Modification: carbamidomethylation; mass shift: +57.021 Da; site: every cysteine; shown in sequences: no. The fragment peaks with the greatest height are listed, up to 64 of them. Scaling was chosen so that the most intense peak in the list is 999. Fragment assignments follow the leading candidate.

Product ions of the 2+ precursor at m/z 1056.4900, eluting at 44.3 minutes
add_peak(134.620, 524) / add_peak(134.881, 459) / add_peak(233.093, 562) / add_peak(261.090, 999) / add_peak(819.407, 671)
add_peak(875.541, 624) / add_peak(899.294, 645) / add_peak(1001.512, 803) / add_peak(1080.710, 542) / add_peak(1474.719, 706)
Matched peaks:
- 233.09: a2
- 261.09: b2
- 819.41: y14²⁺
- 1001.51: y8
- 1474.72: y13
Candidate: MEVDYSATVDQRLPECAK (confidence 0.60)
Neutral mass: 2110.965 Da

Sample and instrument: Sample source (organism): Homo sapiens. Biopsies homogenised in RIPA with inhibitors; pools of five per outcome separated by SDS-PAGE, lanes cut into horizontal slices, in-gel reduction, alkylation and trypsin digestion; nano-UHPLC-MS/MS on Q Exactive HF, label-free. The protein sample was treated with trypsin for digestion. These spectra were measured on Q Exactive HF.